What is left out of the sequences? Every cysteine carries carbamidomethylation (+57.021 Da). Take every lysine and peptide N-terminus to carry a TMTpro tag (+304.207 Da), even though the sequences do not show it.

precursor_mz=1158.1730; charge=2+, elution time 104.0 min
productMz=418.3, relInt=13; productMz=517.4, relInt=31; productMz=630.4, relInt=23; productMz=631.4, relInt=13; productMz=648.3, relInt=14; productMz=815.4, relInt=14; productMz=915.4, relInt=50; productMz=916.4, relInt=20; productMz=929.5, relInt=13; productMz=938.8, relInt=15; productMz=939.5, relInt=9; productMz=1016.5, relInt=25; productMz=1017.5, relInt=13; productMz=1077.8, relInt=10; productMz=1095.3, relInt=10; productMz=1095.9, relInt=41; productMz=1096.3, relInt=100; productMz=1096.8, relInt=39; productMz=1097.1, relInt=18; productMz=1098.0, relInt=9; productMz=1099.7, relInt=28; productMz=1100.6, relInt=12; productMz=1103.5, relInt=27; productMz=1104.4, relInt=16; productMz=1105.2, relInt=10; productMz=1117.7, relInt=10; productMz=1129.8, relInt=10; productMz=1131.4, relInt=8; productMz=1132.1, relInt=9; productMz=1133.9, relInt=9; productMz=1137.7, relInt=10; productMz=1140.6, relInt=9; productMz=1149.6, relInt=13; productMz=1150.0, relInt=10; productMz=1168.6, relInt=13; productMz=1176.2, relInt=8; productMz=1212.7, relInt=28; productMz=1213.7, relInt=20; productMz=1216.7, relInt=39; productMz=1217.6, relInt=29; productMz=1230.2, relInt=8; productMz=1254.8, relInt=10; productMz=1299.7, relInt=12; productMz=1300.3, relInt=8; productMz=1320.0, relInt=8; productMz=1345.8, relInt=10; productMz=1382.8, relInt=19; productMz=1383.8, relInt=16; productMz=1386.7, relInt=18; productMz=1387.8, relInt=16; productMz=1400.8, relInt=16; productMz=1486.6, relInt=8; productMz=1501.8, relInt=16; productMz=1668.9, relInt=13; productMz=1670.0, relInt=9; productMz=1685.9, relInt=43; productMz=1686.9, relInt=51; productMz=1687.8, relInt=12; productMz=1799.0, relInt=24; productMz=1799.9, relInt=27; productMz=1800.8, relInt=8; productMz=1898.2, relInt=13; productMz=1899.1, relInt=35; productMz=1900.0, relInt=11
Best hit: LVIGQNGILSTPAVSCIIR
Posterior probability: 99%
PTMs: only the fixed ones | Formula: C96[13C]7H180N26[15N]2O29S | Calculated mass: 2314.3367 Da | Error: -2.3 ppm | Bonds covered: 10 of 18
Annotation:
418.3  b1
517.4  b2
630.4  b3
631.4  b3 iso1
648.3  y5
815.4  b5
915.4  y8
916.4  y8 iso1
929.5  b6
1016.5  y9
1017.5  y9 iso1
1099.7  b8
1100.6  b8 iso1
1103.5  y10
1104.4  y10 iso1
1212.7  b9
1213.7  b9 iso1
1216.7  y11
1217.6  y11 iso1
1299.7  b10
1382.8  b11-H2O
1386.7  y13
1387.8  y13 iso1
1400.8  b11
1685.9  y16
1686.9  y16 iso1
1799.0  y17
1799.9  y17 iso1
1898.2  y18

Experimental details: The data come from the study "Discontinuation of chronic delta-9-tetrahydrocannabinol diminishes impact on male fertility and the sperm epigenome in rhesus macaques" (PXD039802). Sample: Macaca mulatta. Conditions of this sample: run type: fraction series; material: seminal fluid; mixed conditions: pre-THC, moderate THC, heavy THC and post-discontinuation samples plus pooled reference. The sample was digested using trypsin. Spectra were acquired on Orbitrap Fusion. Fragment tolerance: 0.5 m/z.